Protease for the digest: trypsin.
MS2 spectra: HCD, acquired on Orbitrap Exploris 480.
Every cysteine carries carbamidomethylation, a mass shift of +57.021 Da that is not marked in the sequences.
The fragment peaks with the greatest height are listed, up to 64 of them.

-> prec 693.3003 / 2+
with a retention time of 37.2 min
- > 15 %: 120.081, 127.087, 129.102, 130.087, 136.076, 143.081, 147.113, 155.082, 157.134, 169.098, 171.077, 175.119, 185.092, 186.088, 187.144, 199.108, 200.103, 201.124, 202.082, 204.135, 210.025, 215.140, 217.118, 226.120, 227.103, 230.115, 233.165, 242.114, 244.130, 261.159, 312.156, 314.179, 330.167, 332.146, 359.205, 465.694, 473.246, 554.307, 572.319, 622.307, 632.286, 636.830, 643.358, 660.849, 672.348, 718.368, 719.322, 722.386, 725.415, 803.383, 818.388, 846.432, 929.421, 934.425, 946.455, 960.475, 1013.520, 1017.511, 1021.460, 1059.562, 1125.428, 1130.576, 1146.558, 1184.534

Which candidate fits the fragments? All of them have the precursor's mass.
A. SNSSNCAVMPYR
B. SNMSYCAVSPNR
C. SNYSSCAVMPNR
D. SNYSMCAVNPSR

SNYSMCAVNPSR, option D. The matched b and y ions number 3 for A, 7 for B, 5 for C and 10 for D.

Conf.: near certain
Ions assigned: 136.076 -> Y immonium, 175.119 -> y1, 202.082 -> b2, 359.205 -> y3, 473.246 -> y4, 554.307 -> y5-H2O, 572.319 -> y5, 643.358 -> y6, 803.383 -> y7, 934.425 -> y8, 1021.460 -> y9, 1184.534 -> y10